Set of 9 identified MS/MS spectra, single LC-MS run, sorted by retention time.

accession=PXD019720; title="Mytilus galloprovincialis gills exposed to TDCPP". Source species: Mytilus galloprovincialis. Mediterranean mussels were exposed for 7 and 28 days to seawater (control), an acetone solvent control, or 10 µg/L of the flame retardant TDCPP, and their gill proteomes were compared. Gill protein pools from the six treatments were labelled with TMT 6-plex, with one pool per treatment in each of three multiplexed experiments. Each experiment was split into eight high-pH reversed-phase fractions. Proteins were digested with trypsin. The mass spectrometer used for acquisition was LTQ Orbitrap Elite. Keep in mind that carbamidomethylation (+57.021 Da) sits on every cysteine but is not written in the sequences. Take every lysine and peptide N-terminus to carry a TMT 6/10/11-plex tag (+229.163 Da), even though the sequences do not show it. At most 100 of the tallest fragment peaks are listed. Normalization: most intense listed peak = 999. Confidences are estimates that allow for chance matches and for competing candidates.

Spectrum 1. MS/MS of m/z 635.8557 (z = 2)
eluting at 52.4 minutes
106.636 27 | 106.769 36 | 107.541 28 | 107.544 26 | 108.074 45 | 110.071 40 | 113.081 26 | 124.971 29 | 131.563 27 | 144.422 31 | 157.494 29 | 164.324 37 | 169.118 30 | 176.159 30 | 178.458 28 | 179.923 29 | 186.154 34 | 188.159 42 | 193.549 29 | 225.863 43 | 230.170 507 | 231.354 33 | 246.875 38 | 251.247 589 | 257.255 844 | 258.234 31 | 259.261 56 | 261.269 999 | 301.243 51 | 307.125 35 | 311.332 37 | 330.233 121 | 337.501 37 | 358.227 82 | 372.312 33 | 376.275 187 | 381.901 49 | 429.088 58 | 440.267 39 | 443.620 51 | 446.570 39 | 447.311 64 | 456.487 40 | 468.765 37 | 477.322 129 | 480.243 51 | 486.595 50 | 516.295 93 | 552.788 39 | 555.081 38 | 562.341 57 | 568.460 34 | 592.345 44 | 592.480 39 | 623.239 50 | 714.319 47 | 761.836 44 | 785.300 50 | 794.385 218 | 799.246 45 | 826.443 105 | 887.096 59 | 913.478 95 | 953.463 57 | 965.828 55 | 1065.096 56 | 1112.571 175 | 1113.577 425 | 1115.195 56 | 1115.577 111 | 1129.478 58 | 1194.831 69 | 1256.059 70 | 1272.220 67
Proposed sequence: QSAYDTK
Assignment confidence: fairly confident, 90%
Alternatives: none in contention
Ion assignments: 376.275 [y1]; 477.322 [y2]; 592.345 [y3]; 826.443 [y5]; 913.478 [y6]; 358.227 [b1]; 516.295 [b3]; 794.385 [b5]; 330.233 [a1]; 230.170 [whole tag]

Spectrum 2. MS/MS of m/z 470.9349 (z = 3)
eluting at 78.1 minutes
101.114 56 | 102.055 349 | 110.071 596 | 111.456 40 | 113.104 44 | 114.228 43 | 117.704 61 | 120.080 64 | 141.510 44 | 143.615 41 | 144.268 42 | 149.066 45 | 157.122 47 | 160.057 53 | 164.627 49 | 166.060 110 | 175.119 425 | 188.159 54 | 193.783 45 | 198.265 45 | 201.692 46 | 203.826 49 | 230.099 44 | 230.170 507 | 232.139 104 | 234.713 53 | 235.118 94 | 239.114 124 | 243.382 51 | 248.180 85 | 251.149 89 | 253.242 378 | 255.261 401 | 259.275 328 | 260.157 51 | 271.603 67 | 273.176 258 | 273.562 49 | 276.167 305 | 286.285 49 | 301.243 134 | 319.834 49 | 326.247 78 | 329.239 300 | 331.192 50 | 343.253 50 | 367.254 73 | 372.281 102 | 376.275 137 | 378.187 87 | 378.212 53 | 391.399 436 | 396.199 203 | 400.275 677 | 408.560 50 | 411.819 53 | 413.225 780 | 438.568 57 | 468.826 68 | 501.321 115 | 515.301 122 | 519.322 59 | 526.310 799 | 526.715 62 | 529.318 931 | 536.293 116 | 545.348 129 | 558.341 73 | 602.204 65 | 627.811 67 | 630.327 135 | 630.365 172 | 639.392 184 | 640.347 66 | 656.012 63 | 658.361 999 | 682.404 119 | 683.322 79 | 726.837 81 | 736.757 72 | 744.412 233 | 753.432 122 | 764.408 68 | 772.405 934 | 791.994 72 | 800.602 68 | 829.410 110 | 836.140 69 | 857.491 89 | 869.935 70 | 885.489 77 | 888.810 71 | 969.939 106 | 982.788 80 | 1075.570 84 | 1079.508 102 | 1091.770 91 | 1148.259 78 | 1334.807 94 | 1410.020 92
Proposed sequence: VAEENLLHTR
Assignment confidence: confident, 99%
Alternatives: none in contention
Ion assignments: 175.119 [y1]; 276.167 [y2]; 413.225 [y3]; 526.310 [y4]; 639.392 [y5]; 753.432 [y6]; 329.239 [b1]; 400.275 [b2]; 529.318 [b3]; 658.361 [b4]; 772.405 [b5]; 885.489 [b6]; 396.199 [y3-NH3]; 640.347 [b4-H2O]; 301.243 [a1]; 372.281 [a2]; 501.321 [a3]; 630.365 [a4]; 744.412 [a5]; 857.491 [a6]; 239.114 [internal HT]; 251.149 [internal LH]; 102.055 [imm. E]; 110.071 [imm. H]; 230.170 [whole tag]

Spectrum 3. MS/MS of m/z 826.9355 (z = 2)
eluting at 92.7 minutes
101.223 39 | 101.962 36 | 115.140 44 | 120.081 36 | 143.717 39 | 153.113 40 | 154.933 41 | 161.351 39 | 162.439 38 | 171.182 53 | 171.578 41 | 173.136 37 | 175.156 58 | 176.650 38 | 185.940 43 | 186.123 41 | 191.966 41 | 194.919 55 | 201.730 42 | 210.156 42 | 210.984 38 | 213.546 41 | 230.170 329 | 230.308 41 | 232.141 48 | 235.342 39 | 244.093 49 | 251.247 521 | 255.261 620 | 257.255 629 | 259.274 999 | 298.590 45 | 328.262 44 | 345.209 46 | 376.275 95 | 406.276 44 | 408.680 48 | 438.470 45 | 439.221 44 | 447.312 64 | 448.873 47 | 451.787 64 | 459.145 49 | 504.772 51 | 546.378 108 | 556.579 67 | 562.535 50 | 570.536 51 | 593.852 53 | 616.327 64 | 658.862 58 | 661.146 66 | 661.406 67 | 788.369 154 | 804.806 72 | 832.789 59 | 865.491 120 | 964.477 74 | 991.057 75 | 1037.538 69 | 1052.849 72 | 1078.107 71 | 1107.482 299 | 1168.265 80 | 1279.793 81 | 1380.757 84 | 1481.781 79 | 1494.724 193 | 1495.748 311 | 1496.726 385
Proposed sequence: GGGGGTGDGFDVAK
Assignment confidence: fairly confident, 90%
Alternatives: none in contention
Ion assignments: 376.275 [y1]; 447.312 [y2]; 546.378 [y3]; 661.406 [y4]; 865.491 [y6]; 1037.538 [y8]; 616.327 [b6]; 788.369 [b8]; 1107.482 [b11]; 120.081 [imm. F]; 230.170 [whole tag]

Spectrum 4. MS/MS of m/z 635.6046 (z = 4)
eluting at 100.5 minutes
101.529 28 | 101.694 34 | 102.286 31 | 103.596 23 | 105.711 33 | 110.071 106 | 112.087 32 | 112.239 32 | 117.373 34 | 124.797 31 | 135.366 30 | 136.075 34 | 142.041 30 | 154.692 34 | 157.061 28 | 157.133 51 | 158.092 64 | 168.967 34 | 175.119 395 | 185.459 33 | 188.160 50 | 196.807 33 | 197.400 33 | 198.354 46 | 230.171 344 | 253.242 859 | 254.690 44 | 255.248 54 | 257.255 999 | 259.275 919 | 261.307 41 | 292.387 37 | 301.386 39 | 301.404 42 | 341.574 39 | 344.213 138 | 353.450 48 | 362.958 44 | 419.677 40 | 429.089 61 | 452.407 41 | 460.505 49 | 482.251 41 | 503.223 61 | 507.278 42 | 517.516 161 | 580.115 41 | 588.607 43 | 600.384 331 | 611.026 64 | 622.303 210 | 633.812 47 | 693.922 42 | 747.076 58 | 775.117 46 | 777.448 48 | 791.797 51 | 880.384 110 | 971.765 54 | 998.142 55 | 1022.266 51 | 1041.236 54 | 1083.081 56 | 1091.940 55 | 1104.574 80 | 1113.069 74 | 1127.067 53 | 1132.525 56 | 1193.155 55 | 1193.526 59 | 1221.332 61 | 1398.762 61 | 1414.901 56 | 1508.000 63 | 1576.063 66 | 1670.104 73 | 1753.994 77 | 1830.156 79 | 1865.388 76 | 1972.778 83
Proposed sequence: NYDEEETKKDIQALR
Assignment confidence: fairly confident, 90%
Alternatives: none in contention
Ion assignments: 175.119 [y1]; 600.384 [y5]; 344.213 [b1]; 507.278 [b2]; 622.303 [b3]; 880.384 [b5]; 158.092 [y1-NH3]; 112.087 [imm. R-NH3]; 136.075 [imm. Y]; 230.171 [whole tag]

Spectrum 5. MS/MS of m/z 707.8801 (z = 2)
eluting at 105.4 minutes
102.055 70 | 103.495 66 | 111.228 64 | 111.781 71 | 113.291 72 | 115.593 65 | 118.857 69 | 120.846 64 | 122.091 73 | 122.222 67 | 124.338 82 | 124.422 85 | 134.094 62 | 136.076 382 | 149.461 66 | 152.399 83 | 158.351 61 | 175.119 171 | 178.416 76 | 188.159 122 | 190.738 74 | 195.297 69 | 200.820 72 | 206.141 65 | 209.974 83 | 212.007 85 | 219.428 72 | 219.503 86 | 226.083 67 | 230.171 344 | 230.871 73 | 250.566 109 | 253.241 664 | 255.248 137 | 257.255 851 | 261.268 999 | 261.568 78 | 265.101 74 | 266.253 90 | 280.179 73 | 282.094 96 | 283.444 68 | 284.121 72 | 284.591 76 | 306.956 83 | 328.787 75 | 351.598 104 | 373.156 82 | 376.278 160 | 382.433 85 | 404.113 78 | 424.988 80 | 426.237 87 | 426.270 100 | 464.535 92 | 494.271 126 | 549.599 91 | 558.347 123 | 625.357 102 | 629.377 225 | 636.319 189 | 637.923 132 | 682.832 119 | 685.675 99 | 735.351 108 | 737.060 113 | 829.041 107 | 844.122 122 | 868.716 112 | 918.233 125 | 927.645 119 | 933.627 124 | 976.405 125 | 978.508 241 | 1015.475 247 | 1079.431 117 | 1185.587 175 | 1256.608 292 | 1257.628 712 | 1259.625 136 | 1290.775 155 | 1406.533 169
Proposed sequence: GIGTAYEGYVR
Assignment confidence: fairly confident, 90%
Alternatives: none in contention
Ion assignments: 175.119 [y1]; 494.271 [y4]; 1015.475 [y9]; 558.347 [b4]; 629.377 [b5]; 978.508 [b8]; 102.055 [imm. E]; 136.076 [imm. Y]; 230.171 [whole tag]

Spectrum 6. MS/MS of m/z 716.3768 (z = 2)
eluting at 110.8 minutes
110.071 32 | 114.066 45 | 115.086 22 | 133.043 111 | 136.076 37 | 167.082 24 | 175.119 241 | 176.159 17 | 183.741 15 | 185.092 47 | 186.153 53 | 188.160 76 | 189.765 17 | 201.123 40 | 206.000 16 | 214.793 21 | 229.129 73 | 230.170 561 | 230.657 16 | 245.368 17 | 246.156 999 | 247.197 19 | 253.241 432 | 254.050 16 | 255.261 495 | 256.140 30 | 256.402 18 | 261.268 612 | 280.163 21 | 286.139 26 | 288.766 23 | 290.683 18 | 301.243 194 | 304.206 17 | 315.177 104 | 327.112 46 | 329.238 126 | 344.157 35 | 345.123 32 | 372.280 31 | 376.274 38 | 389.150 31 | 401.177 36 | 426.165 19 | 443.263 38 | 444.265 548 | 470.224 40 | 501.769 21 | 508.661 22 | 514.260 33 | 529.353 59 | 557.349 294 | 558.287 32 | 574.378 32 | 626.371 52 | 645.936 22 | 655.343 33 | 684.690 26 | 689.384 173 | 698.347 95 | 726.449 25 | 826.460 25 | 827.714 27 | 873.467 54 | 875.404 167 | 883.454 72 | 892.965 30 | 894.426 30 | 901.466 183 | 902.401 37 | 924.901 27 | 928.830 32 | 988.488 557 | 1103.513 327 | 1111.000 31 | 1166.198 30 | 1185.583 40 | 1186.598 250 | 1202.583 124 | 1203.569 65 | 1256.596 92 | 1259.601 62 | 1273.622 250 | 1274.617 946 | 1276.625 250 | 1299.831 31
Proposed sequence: VDICPSIGDAR
Assignment confidence: confident, 99%
Alternatives: none in contention
Ion assignments: 175.119 [y1]; 246.156 [y2]; 875.404 [y8]; 988.488 [y9]; 1103.513 [y10]; 329.238 [b1]; 444.265 [b2]; 557.349 [b3]; 901.466 [b6]; 1186.598 [b9]; 229.129 [y2-NH3]; 344.157 [y3-NH3]; 401.177 [y4-NH3]; 514.260 [y5-NH3]; 698.347 [y7-NH3]; 883.454 [b6-H2O]; 301.243 [a1]; 529.353 [a3]; 873.467 [a6]; 167.082 [internal PS-H2O]; 185.092 [internal PS]; 201.123 [internal SI]; 286.139 [internal IGD]; 327.112 [internal CPS-H2O]; 345.123 [internal CPS]; 389.150 [internal DIC]; 470.224 [internal PSIGD]; 133.043 [imm. C(cam)]; 230.170 [whole tag]

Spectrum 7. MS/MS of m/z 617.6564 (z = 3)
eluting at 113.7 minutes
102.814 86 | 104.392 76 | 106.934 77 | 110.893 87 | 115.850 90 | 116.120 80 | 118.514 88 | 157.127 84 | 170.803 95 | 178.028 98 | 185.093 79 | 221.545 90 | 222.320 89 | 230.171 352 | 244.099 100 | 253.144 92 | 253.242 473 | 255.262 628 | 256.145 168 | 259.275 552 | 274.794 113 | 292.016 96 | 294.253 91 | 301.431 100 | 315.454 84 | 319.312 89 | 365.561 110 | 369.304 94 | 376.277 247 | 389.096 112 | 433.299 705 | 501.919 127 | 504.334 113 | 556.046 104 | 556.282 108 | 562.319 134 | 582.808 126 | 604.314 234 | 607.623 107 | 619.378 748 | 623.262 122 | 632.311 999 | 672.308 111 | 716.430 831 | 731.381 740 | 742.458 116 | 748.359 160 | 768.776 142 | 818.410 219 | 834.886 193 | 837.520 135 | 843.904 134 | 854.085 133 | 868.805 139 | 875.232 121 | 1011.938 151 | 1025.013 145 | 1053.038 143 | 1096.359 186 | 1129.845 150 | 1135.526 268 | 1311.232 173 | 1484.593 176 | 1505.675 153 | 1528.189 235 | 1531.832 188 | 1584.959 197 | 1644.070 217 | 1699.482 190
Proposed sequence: SGEEVSTTDPWGK
Assignment confidence: confident, 99%
Alternatives: none in contention
Ion assignments: 376.277 [y1]; 433.299 [y2]; 619.378 [y3]; 716.430 [y4]; 632.311 [b4]; 731.381 [b5]; 818.410 [b6]; 1135.526 [b9]; 604.314 [a4]; 230.171 [whole tag]

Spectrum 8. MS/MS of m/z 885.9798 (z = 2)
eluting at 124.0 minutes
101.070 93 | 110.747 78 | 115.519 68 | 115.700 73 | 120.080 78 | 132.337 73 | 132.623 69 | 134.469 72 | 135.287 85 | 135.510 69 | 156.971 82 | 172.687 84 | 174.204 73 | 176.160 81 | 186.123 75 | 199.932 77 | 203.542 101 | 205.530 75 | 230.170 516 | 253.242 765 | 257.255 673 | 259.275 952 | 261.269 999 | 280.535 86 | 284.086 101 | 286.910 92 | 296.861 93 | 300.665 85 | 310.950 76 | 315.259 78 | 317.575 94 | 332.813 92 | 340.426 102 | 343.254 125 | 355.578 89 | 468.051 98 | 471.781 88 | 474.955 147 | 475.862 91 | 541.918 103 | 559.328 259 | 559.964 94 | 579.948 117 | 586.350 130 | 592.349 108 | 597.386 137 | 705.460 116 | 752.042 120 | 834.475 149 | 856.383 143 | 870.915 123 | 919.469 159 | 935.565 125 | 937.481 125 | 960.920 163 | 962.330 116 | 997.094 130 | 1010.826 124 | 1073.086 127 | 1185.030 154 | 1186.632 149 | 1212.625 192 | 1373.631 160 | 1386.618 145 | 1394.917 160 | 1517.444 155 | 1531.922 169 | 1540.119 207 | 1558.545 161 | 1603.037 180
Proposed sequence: ITDYSQLESEK
Assignment confidence: fairly confident, 90%
Alternatives: none in contention
Ion assignments: 592.349 [y3]; 834.475 [y5]; 1212.625 [y8]; 343.254 [b1]; 559.328 [b3]; 937.481 [b6]; 919.469 [b6-H2O]; 315.259 [a1]; 101.070 [imm. Q]; 230.170 [whole tag]

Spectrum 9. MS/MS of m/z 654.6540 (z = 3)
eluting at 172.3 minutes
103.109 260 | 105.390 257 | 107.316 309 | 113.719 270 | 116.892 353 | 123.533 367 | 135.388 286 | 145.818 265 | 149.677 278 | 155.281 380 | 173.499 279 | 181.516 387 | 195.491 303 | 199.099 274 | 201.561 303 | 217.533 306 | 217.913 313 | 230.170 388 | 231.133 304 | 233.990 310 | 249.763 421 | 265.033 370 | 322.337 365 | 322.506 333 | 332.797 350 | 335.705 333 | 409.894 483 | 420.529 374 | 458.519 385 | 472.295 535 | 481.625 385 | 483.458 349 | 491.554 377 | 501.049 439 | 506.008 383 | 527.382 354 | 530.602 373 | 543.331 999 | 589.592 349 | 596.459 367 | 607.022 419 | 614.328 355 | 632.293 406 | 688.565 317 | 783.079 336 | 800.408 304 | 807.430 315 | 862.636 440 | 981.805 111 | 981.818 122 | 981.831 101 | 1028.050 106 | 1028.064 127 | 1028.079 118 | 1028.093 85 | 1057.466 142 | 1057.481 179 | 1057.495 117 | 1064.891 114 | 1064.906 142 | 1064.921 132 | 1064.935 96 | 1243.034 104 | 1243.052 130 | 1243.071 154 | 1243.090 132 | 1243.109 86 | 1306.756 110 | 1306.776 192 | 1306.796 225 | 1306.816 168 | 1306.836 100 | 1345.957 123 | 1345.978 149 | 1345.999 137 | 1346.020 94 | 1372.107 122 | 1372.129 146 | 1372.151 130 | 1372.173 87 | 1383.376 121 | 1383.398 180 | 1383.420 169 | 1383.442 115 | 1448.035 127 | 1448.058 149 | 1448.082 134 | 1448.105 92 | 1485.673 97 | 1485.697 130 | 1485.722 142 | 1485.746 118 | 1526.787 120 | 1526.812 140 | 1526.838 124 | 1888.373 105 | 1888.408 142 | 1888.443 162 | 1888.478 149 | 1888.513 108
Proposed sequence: ELAPYDEDWYYIR
Assignment confidence: fairly confident, 90%
Alternatives: none in contention
Ion assignments: 614.328 [y4]; 800.408 [y5]; 472.295 [b2]; 543.331 [b3]; 230.170 [whole tag]